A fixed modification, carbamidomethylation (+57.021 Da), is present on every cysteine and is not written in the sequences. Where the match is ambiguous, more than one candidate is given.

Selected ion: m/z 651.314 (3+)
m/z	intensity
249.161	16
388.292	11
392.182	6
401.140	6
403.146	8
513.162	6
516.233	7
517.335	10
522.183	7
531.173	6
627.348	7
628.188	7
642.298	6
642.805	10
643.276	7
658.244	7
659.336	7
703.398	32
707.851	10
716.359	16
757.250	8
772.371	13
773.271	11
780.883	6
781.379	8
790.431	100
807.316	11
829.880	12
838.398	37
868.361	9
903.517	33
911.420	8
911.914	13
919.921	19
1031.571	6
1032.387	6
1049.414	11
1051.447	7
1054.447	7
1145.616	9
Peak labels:
mz,ion
249.161,a2
388.292,y3
392.182,b3
401.140,int. NGDN
403.146,int. SGEE
517.335,y4
522.183,int. YDQ[+0.9840]N
659.336,y12²⁺
703.398,y6
707.851,y13-NH3²⁺
716.359,y13²⁺
772.371,y14-NH3²⁺
780.883,y14²⁺
781.379,y14²⁺ iso1
790.431,y7
807.316,b7
829.880,y15-NH3²⁺
838.398,y15²⁺
903.517,y8
911.420,y16-NH3²⁺
911.914,y16-NH3²⁺ iso1
919.921,y16²⁺
1031.571,y9
1032.387,b9-NH3
1049.414,b9
1145.616,y10
Shortlist:
  IYDQ[+0.9840]NGDNQISGEEIKK [60%]
  IYDQN[+0.9840]GDNQISGEEIKK [35%]

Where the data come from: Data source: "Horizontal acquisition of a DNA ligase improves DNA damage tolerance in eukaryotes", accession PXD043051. The origin of the sample is Adineta vaga. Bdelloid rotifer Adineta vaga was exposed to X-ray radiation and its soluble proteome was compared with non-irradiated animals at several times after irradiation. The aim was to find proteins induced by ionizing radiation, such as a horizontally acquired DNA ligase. Experimental condition: material: whole animal soluble protein extract. The protein sample was treated with trypsin for digestion. Analysis was carried out on timsTOF Pro.